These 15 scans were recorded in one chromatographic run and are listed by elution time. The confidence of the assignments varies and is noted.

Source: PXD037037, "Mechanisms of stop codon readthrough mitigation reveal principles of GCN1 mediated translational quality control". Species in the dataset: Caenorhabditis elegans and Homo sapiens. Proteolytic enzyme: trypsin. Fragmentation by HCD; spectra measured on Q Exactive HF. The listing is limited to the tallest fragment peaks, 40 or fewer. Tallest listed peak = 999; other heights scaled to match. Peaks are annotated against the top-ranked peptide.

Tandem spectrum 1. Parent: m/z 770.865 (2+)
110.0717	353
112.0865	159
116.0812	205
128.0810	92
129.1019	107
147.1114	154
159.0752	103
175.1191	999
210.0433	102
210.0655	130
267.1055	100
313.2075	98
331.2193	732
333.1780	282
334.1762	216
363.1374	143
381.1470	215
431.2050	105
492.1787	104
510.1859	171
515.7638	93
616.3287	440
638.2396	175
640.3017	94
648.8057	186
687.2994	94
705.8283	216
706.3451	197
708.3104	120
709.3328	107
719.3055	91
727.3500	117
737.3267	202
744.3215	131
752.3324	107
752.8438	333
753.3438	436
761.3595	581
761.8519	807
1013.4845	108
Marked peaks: 175.1191 (y1 +R), 331.2193 (y2 +R), 515.7638 (y8^2), 648.8057 (y10^2 +HE), 705.8283 (y11^2 +N), 381.1470 (b3 +ENH), 510.1859 (b4 +E), 638.2396 (b5 +Q), 737.3267 (b6 +V), 313.2075 (y2-H2O), 687.2994 (y5-NH3), 1013.4845 (y8-NH3), 640.3017 (y10-NH3^2), 363.1374 (b3-H2O), 492.1787 (b4-H2O), 719.3055 (b6-H2O), 761.3595 (precursor-H2O^2), 761.8519 (precursor-NH3^2), 267.1055 (internal HE), 110.0717 (H immonium), 112.0865 (R-NH3 immonium)
Hits:
* ENHEQVVEEDRR with an M+1 precursor	0.99
Calculated monoisotopic mass: 1538.7073 Da; Protein: Pre-mRNA-splicing factor syf-2 (syf-2, Q09385)

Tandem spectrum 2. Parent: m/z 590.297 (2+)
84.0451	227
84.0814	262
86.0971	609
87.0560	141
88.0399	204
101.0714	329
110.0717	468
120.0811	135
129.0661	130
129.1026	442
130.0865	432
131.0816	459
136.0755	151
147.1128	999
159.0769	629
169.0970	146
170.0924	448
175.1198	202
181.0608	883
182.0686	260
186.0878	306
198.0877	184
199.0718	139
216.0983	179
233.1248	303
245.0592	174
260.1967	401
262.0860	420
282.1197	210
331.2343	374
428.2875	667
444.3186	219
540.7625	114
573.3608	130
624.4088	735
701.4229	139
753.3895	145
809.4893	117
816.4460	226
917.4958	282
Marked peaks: 147.1128 (y1 +K), 260.1967 (y2 +I), 331.2343 (y3 +A), 444.3186 (y4 +L), 573.3608 (y5 +E), 701.4229 (y6 +Q), 816.4460 (y7 +D), 917.4958 (y8 +T), 262.0860 (b2 +NM[Oxidation]), 129.1026 (y1-H2O), 130.0865 (y1-NH3), 198.0877 (b2-CH4SO), 245.0592 (b2-NH3), 87.0560 (a1), 84.0451 (E-H2O immonium), 84.0814 (K-NH3 immonium), 86.0971 (L/I immonium), 88.0399 (D immonium), 101.0714 (Q immonium)
Hits:
* NM[Oxidation]TDQELAIK with an M+1 precursor	0.90
Calculated monoisotopic mass: 1177.5649 Da; Protein: 26S proteasome non-ATPase regulatory subunit 14 (rpn-11, O76577)

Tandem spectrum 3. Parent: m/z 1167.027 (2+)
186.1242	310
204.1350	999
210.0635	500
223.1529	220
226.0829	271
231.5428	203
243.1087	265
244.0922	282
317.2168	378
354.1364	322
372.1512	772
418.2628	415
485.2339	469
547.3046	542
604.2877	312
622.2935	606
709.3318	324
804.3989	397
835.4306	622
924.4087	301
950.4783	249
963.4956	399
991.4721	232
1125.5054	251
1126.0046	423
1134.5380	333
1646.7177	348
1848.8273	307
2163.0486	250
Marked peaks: 204.1350 (y2 +GK), 317.2168 (y3 +I), 418.2628 (y4 +T), 547.3046 (y5 +E), 991.4721 (y9), 924.4087 (y16^2), 244.0922 (b2 +EN), 372.1512 (b3 +Q), 485.2339 (b4 +I), 622.2935 (b5 +H), 709.3318 (b6 +S), 950.4783 (b8 +LQ), 186.1242 (y2-H2O), 226.0829 (b2-H2O), 354.1364 (b3-H2O), 604.2877 (b5-H2O), 804.3989 (b7-H2O), 243.1087 (internal NQ)
Hits:
* ENQIHSLQDEM[Oxidation]NSQDETIGK with an M+1 precursor	0.99
Calculated monoisotopic mass: 2331.0285 Da; Protein: Myosin-1 (myo-1, P02567)

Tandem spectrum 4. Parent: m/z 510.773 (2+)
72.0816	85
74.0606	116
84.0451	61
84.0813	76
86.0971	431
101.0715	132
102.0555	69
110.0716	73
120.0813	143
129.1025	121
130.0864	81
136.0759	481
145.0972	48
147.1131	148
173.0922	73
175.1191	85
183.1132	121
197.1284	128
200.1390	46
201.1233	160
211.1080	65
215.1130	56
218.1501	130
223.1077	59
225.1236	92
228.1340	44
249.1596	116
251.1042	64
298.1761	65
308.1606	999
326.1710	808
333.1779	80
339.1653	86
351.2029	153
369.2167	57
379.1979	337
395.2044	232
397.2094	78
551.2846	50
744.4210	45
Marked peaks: 147.1131 (y1 +K), 218.1501 (y2 +A), 333.1779 (y3 +N[Deamidated]), 551.2846 (y5 +AF), 129.1025 (y1-H2O), 130.0864 (y1-NH3), 200.1390 (y2-H2O), 211.1080 (b2-H2O), 339.1653 (b3-H2O), 102.0555 (a1), 201.1233 (a2), 72.0816 (V immonium), 84.0451 (E-H2O immonium), 84.0813 (K-NH3 immonium), 86.0971 (L/I immonium), 101.0715 (Q immonium), 120.0813 (F immonium)
Hits:
* EVQLAFN[Deamidated]AK	0.85
Calculated monoisotopic mass: 1019.5288 Da; Protein: Vitellogenin-5 (vit-5, P06125)

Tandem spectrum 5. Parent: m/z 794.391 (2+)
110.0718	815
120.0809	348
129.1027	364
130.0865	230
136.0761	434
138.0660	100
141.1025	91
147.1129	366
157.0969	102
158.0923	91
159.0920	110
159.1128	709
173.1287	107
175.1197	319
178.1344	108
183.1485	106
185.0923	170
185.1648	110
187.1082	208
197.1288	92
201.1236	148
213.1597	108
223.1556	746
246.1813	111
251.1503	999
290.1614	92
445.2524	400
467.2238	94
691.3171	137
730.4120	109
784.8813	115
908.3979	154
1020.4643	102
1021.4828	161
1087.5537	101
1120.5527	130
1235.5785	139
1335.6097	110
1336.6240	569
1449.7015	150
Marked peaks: 175.1197 (y1 +R), 445.2524 (y4 +GNV), 691.3171 (y6 +MD), 1020.4643 (y9 +LTD), 1335.6097 (y12 +TDV), 251.1503 (b2 +HL), 467.2238 (b4 +TD), 158.0923 (y1-NH3), 223.1556 (a2), 784.8813 (precursor-NH3^2), 185.1648 (internal VL-CO), 213.1597 (internal VL), 110.0718 (H immonium), 1336.6240 (y12 13C)
Hits:
* HLTDVLTDMDGNVR with an M+2 precursor	0.90
Calculated monoisotopic mass: 1584.7566 Da; Protein: SAP domain-containing ribonucleoprotein (ccar-1, A0A0S4XR43)

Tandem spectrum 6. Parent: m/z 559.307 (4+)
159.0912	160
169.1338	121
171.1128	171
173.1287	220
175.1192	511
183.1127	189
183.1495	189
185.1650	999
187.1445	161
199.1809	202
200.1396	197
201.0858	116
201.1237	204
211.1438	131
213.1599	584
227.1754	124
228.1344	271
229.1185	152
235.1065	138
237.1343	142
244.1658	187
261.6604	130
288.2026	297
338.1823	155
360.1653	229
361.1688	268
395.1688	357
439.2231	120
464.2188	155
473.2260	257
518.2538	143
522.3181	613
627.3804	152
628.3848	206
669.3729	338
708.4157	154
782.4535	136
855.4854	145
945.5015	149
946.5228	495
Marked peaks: 669.3729 (y6), 782.4535 (y7 +I), 945.5015 (y8 +Y), 213.1599 (b2 +VI), 185.1650 (a2), 338.1823 (internal SHI)
Hits:
* VILPPTIGHADSSYINASHIK with an M+1 precursor	0.60

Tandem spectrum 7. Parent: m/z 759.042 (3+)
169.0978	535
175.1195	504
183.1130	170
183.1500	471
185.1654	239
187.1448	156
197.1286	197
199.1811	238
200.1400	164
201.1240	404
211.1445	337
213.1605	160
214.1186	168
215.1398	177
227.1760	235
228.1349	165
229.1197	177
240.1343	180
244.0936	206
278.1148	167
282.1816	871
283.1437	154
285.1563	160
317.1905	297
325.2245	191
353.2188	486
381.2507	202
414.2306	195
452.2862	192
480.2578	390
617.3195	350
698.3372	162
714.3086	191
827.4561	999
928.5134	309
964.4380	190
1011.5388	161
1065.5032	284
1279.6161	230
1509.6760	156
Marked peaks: 175.1195 (y1 +R), 317.1905 (y3 +AA), 480.2578 (y4 +Y), 617.3195 (y5 +H), 827.4561 (y7 +PL), 414.2306 (y7^2), 928.5134 (y8 +T), 1509.6760 (y13), 169.0978 (b2 +AP), 282.1816 (b3 +L), 353.2188 (b4 +A), 452.2862 (b5 +V), 1011.5388 (y9-CH4SO), 325.2245 (a4), 183.1500 (internal PL-CO), 211.1445 (internal PL), 214.1186 (internal VN), 244.0936 (internal QD), 285.1563 (internal AVN), 381.2507 (internal PLAV)
Hits:
* APLAVNAQDGDFM[Oxidation]TPLHYAAR with an M+1 precursor	0.99
Calculated monoisotopic mass: 2273.0899 Da

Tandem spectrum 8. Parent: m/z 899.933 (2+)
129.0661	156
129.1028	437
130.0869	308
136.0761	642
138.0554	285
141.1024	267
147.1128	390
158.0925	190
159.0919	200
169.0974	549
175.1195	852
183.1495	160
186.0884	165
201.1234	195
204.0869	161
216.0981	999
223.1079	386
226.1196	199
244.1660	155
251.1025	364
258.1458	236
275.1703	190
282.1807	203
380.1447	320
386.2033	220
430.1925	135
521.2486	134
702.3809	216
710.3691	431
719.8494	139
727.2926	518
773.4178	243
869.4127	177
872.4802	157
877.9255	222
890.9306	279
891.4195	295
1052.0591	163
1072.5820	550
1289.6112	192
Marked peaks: 147.1128 (y1 +K), 275.1703 (y2 +Q), 702.3809 (y6), 773.4178 (y7 +A), 872.4802 (y8 +V), 216.0981 (b2 +TN), 430.1925 (b4 +VD), 129.1028 (y1-H2O), 130.0869 (y1-NH3), 258.1458 (y2-NH3), 386.2033 (y3-H2O), 890.9306 (precursor-NH3^2), 136.0761 (Y immonium), 159.0919 (W immonium)
Hits:
* TNVDYWM[Oxidation]VAGQIEQK with an M+1 precursor	0.90
* TNVDYW[Oxidation]MVAGQIEQK with an M+1 precursor	0.05
Localization is not certain.
Calculated monoisotopic mass: 1796.8403 Da; Protein: Neprilysin (nep-22, Q22763)

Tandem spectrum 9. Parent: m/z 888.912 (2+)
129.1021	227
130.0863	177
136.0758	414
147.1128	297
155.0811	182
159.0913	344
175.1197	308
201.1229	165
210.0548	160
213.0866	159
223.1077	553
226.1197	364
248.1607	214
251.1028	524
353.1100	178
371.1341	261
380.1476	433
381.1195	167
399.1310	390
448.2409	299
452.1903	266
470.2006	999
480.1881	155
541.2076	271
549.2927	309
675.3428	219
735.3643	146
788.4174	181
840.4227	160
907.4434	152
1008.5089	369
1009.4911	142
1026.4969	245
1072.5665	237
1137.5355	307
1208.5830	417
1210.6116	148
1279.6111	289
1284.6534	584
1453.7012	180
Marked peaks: 147.1128 (y1 +K), 248.1607 (y2 +T), 448.2409 (y4 +AE), 549.2927 (y5 +T), 735.3643 (y6 +W), 907.4434 (y8 +AT), 1008.5089 (y9 +T), 1137.5355 (y10 +E), 1208.5830 (y11 +A), 1279.6111 (y12 +A), 129.1021 (y1-H2O), 130.0863 (y1-NH3), 480.1881 (b4-H2O), 399.1310 (internal D[Dehydrated]DW), 159.0913 (W immonium)
Hits:
* VD[Dehydrated]DWAAETATWTAETK	0.45
* VDD[Dehydrated]WAAETATWTAETK	0.45
Localization is not certain.
Protein: Small ribosomal subunit protein uS2 (rps-0, P46769)

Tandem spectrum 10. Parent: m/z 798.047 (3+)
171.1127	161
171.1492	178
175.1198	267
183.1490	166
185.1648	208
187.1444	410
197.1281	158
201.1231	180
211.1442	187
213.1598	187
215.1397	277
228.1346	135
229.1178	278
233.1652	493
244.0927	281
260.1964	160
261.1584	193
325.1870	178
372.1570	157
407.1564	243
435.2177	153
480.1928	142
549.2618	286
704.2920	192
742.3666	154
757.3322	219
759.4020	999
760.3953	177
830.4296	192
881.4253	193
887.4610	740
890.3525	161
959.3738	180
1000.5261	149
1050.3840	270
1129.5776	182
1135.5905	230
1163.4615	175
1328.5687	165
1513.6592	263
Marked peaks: 435.2177 (y4), 549.2618 (y5 +N), 759.4020 (y7 +PI), 830.4296 (y8 +A), 887.4610 (y9 +G), 1000.5261 (y10 +L), 1129.5776 (y11 +E), 704.2920 (b6), 890.3525 (b8 +GE), 1050.3840 (b9 +C[Carbamidomethyl]), 1163.4615 (b10 +L), 742.3666 (y7-NH3), 325.1870 (b3-CH4SO), 372.1570 (b3-NH3), 244.0927 (internal GEG)
Hits:
* QLM[Oxidation]EGEGEC[Carbamidomethyl]LVELGAPINSNSK with an M+1 precursor	0.99
Calculated monoisotopic mass: 2390.1094 Da; Protein: GTP-binding protein cgp-1 (cgp-1, Q18905)

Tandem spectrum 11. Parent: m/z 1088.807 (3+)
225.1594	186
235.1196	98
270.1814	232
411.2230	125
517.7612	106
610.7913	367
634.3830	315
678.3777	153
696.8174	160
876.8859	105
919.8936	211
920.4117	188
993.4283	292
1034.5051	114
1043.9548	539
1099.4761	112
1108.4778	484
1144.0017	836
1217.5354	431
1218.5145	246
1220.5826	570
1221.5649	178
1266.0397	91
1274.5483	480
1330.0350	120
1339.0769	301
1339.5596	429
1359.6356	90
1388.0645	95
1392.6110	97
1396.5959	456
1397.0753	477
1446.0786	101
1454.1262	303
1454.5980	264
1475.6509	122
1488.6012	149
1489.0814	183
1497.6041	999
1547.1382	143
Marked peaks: 634.3830 (y5), 1034.5051 (y11), 517.7612 (y11^2), 1220.5826 (y13 +GE), 610.7913 (y13^2), 1392.6110 (y15 +GD), 696.8174 (y15^2), 919.8936 (y19^2), 993.4283 (y20^2 +F), 1043.9548 (y21^2 +T), 1108.4778 (y22^2 +E), 1144.0017 (y23^2 +A), 1217.5354 (y24^2 +F), 1274.5483 (y25^2 +N), 1339.0769 (y26^2 +E), 1396.5959 (y27^2 +D), 1454.1262 (y28^2 +D), 1497.6041 (y29^2 +S), 1547.1382 (y30^2 +V), 270.1814 (b3 +GLV), 1099.4761 (y22-H2O^2), 1266.0397 (y25-NH3^2), 1388.0645 (y27-NH3^2), 1488.6012 (y29-H2O^2), 1489.0814 (y29-NH3^2)
Hits:
* GLVSDDENFAETFSTEEGDGEGGGGGDFVGRR with an M+1 precursor	0.99
Calculated monoisotopic mass: 3262.3923 Da; Protein: Isoform a of Zinc transporter ttm-1 (ttm-1, O45923-2)

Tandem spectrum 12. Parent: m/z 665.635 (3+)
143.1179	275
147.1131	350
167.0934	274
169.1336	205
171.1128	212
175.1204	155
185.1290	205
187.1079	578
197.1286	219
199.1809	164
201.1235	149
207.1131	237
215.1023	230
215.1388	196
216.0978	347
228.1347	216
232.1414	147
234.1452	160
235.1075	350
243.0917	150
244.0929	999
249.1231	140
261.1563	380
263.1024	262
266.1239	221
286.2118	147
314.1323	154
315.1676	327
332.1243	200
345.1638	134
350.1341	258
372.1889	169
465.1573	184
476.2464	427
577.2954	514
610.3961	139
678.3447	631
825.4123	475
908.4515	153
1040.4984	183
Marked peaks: 147.1131 (y1 +K), 261.1563 (y2 +N), 476.2464 (y4 +SQ), 577.2954 (y5 +T), 678.3447 (y6 +T), 825.4123 (y7 +F), 1040.4984 (y9 +SQ), 244.0929 (b3 +GAD), 372.1889 (y3-NH3), 216.0978 (a3), 187.1079 (internal DV-CO), 207.1131 (internal SF-CO), 215.1023 (internal DV), 235.1075 (internal SF), 249.1231 (internal FT), 263.1024 (internal FD), 332.1243 (internal DSF-H2O), 350.1341 (internal DSF)
Hits:
* GADVDSFDFSQFTTSQNK with an M+1 precursor	0.90
Calculated monoisotopic mass: 1992.8701 Da; Protein: Serine carboxypeptidase ctsa-3.1 (ctsa-3.1, P52716)

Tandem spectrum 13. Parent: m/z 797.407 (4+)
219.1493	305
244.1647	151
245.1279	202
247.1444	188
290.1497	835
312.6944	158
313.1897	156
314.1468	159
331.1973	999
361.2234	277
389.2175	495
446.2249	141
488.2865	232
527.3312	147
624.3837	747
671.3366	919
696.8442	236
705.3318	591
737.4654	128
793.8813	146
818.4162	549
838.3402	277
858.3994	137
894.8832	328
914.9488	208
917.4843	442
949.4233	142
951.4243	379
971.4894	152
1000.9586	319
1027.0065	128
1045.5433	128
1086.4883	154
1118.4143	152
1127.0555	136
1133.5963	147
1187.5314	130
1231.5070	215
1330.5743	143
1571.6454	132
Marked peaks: 527.3312 (y5), 624.3837 (y6 +P), 312.6944 (y6^2), 737.4654 (y7 +L), 793.8813 (y14^2), 858.3994 (y15^2 +E), 914.9488 (y16^2 +L), 971.4894 (y17^2 +L), 705.3318 (b6), 818.4162 (b7 +L), 917.4843 (b8 +V), 1045.5433 (b9 +Q), 1027.0065 (y18-NH3^2), 313.1897 (internal AQL)
Hits:
* RGVYNDLVQAQLLESHDDHEELPPLAAR with an M+1 precursor	0.90
Calculated monoisotopic mass: 3184.5901 Da

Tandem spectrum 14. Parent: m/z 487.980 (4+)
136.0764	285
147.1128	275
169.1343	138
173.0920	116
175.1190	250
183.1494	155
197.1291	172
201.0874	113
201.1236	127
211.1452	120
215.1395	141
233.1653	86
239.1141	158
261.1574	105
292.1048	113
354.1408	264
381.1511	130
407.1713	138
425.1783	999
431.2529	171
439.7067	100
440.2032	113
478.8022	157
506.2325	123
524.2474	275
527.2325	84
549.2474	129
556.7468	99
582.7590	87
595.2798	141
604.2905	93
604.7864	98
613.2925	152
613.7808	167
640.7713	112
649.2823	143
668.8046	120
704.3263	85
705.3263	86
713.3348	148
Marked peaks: 147.1128 (y1 +K), 261.1574 (y2 +N), 506.2325 (y8^2), 556.7468 (y9^2 +T), 613.2925 (y10^2 +L), 713.3348 (y12^2 +AE), 239.1141 (b2 +HT), 354.1408 (b3 +D), 425.1783 (b4 +A), 524.2474 (b5 +V), 595.2798 (b6 +A), 604.2905 (y10-H2O^2), 604.7864 (y10-NH3^2), 668.8046 (y11-H2O^2), 704.3263 (y12-H2O^2), 407.1713 (b4-H2O), 173.0920 (internal AE-CO), 197.1291 (internal LT-H2O), 201.0874 (internal AE), 215.1395 (internal LT)
Hits:
* HTDAVAELTDQLDQLNK, carrying a calcium ion in place of two protons (+37.947 Da) at an undetermined site	0.90
Protein: Myosin-4 (unc-54, P02566)

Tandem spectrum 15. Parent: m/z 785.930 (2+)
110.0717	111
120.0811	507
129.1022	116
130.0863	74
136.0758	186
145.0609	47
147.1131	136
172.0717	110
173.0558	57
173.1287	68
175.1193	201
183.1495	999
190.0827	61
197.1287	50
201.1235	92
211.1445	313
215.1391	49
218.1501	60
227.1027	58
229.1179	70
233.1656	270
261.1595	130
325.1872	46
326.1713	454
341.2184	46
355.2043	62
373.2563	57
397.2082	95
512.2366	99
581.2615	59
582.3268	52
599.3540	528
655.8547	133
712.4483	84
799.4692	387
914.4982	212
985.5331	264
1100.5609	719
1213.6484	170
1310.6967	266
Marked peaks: 175.1193 (y1 +R), 373.2563 (y3 +VV), 599.3540 (y5 +PE), 799.4692 (y7 +SI), 914.4982 (y8 +D), 985.5331 (y9 +A), 1100.5609 (y10 +D), 1213.6484 (y11 +I), 1310.6967 (y12 +P), 655.8547 (y12^2), 261.1595 (b2 +FL), 582.3268 (y5-NH3), 233.1656 (a2), 173.1287 (internal SI-CO), 183.1495 (internal LP-CO), 201.1235 (internal SI), 211.1445 (internal LP), 227.1027 (internal PE), 229.1179 (internal ID), 326.1713 (internal PID), 397.2082 (internal PIDA), 512.2366 (internal PIDAD), 120.0811 (F immonium)
Hits:
* FLPIDADSIPEVVR	0.99
Calculated monoisotopic mass: 1569.8403 Da; Protein: Vitellogenin-6 (vit-6, P18948)